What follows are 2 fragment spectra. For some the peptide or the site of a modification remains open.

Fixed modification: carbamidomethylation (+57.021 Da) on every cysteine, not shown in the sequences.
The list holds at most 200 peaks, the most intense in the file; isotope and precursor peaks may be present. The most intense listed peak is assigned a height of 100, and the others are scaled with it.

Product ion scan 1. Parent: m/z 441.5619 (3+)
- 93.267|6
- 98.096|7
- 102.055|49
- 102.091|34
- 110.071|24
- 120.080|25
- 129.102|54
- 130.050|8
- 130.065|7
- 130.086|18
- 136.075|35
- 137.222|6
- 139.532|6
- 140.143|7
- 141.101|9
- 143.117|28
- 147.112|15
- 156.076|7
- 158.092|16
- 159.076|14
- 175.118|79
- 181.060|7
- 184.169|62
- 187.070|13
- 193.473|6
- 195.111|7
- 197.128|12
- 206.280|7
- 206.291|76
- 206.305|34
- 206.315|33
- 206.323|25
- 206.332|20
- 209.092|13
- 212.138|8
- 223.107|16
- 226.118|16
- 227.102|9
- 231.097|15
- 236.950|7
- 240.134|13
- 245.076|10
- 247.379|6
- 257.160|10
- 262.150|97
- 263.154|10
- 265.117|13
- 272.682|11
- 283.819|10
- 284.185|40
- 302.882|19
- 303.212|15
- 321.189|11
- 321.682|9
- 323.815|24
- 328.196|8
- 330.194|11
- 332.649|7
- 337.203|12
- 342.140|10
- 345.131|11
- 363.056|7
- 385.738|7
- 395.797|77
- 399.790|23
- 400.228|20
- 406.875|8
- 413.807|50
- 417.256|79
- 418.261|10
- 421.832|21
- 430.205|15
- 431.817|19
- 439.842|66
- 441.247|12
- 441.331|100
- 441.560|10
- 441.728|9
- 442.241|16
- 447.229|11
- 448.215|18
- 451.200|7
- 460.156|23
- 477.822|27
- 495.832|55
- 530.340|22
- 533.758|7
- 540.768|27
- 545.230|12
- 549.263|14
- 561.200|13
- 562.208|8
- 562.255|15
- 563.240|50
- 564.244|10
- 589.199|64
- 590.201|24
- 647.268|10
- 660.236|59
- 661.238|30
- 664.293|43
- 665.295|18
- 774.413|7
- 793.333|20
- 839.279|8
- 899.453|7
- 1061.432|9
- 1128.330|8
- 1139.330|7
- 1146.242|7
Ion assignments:
175.12 → y1
303.21 → y2
417.26 → y3
530.34 → y4
330.19 → y5^2
774.41 → y6
533.76 → y8^2
257.16 → b2
549.26 → b4
664.29 → b5
332.65 → b5^2
793.33 → b6
158.09 → y1-NH3
400.23 → y3-NH3
321.19 → y5-H2O^2
321.68 → y5-NH3^2
240.13 → b2-NH3
120.08 → b2-H2O^2
647.27 → b5-NH3
441.56 → parent^3
102.06 → imm(E)
136.08 → imm(Y)
418.26 → y3 iso1
665.30 → b5 iso1
Interpretation: NK[Methyl]YEDEINKR (50%); else NKYE[Methyl]DEINKR (35%); else other (15%)
Same sequence; the site is what is uncertain.

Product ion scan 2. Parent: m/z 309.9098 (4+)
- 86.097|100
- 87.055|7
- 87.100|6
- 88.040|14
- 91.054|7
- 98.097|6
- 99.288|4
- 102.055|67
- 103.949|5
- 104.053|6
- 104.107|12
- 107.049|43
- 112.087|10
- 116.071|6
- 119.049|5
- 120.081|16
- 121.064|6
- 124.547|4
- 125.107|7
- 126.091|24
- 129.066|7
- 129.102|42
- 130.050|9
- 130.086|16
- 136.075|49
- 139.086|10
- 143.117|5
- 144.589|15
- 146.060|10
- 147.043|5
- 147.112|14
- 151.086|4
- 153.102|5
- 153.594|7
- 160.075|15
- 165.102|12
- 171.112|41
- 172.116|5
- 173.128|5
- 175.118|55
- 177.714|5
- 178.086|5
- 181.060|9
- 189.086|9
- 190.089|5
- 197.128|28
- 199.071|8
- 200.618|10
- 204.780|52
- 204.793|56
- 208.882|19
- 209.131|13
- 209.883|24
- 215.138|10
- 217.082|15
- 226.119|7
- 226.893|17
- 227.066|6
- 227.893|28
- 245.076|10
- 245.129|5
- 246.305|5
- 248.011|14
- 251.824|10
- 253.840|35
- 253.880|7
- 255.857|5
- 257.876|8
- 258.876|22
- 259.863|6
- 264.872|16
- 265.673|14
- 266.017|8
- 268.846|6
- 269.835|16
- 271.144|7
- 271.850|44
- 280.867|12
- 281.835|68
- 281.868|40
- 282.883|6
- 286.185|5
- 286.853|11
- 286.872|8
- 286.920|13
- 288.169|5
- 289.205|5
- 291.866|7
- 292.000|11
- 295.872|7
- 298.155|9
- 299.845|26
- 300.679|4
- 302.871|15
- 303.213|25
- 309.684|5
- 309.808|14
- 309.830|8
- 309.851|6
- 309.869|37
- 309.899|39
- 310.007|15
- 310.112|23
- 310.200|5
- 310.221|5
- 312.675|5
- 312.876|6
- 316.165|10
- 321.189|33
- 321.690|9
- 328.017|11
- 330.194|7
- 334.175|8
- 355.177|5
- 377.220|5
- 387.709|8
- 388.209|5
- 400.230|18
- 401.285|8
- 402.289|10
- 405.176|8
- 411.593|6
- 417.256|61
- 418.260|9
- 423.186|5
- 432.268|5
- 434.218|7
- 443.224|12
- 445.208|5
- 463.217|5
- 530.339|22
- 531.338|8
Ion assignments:
175.12 → y1
303.21 → y2
417.26 → y3
209.13 → y3^2
530.34 → y4
265.67 → y4^2
330.19 → y5^2
387.71 → y6^2
171.11 → b1
334.18 → b2
463.22 → b3
286.19 → y2-NH3
400.23 → y3-NH3
200.62 → y3-NH3^2
321.19 → y5-H2O^2
443.22 → y7-H2O^2
316.17 → b2-H2O
445.21 → b3-H2O
143.12 → a1
86.10 → imm(L/I)
87.06 → imm(N)
88.04 → imm(D)
102.06 → imm(E)
112.09 → imm(R-NH3)
136.08 → imm(Y)
87.10 → imm(L/I) iso1
172.12 → b1 iso1
321.69 → y5-H2O^2 iso1
388.21 → y6^2 iso1
418.26 → y3 iso1
531.34 → y4 iso1
Interpretation: [Acetyl]-KYEDEINKR (80%); else other (20%)

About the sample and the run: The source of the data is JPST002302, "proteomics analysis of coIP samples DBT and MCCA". Organism of origin: Mus musculus. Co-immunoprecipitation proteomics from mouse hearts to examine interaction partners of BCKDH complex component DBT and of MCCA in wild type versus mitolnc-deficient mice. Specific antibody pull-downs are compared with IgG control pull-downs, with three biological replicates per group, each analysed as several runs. Sample conditions: genotype: wild type; treatment: IgG control pull-down. Cleavage enzyme: trypsin. The spectra come from Q Exactive, and fragmentation was by HCD.